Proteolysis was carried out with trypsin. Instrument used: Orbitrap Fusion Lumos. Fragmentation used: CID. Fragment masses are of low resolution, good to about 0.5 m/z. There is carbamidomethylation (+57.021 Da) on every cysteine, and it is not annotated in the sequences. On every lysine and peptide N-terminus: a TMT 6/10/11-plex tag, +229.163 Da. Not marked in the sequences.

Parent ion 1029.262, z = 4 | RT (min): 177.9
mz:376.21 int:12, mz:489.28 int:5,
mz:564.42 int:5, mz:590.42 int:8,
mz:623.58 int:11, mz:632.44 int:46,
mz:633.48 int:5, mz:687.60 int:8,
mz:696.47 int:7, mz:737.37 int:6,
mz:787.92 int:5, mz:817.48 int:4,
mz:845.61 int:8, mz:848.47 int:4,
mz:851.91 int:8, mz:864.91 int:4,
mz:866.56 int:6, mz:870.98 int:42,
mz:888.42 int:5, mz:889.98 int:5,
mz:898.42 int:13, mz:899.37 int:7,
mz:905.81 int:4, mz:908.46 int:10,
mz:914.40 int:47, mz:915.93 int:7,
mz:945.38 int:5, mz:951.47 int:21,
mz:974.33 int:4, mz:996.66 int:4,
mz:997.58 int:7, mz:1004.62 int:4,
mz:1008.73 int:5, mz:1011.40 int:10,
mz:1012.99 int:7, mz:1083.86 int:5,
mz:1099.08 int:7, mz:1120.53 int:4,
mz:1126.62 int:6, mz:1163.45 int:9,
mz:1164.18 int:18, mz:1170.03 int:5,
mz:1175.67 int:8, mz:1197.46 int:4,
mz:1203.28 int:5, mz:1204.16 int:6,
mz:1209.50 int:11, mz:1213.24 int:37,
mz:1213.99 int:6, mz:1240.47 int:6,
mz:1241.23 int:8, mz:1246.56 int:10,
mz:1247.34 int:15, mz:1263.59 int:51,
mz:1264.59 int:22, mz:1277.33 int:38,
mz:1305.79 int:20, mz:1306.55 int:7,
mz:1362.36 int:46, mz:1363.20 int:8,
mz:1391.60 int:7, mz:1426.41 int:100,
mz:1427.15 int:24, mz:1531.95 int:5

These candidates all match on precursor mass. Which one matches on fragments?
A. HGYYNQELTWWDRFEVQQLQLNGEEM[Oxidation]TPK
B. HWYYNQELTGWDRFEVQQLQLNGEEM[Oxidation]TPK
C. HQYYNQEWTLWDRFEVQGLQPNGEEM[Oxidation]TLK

Answer: C
Matched b and y ions: 16 for A, 16 for B and 29 for C.

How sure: 0.99
What each peak is:
m/z 376.21: y1
m/z 489.28: y2
m/z 590.42: y3
m/z 737.37: y4
m/z 866.56: y5
m/z 1263.59: y9
m/z 632.44: y9^2
m/z 1391.60: y10
m/z 696.47: y10^2
m/z 845.61: y13^2
m/z 889.98: b11^2
m/z 1099.08: b14^2
m/z 1163.45: b15^2
m/z 1213.24: b16^2
m/z 1277.33: b17^2
m/z 851.91: b17^3
m/z 1305.79: b18^2
m/z 870.98: b18^3
m/z 1362.36: b19^2
m/z 908.46: b19^3
m/z 1426.41: b20^2
m/z 951.47: b20^3
m/z 1531.95: b22^2
m/z 1209.50: b27^3
m/z 1247.34: b28^3
m/z 848.47: y5-H2O
m/z 1246.56: y9-NH3
m/z 1204.16: b16-H2O^2
m/z 1175.67: b26^3 or b7-NH3
m/z 1264.59: y9 M+1